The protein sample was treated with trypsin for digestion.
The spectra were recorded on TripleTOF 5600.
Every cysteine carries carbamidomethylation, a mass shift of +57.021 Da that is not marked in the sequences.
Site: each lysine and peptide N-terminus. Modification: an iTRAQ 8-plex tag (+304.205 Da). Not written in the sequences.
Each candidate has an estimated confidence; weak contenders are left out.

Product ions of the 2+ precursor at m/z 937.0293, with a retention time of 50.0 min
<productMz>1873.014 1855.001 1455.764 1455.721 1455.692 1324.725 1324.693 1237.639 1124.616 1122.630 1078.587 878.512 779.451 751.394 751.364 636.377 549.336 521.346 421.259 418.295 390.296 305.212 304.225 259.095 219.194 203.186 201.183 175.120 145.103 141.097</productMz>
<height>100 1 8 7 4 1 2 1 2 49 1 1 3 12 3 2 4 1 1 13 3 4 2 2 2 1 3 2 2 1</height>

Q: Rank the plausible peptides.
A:
1) IMSDPFVGSLTFVR, 99%

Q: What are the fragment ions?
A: 175.120 = y1, 305.212 = intact tag, 390.296 = a1, 418.295 = b1, 421.259 = y3, 521.346 = a2, 549.336 = b2, 636.377 = b3, 751.394 = b4, 779.451 = y7, 878.512 = y8, 1122.630 = y10, 1237.639 = y11, 1324.693 = y12, 1455.721 = y13, 1873.014 = p

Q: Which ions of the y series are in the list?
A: y1, y3, y7, y8, y10, y11, y12 and y13.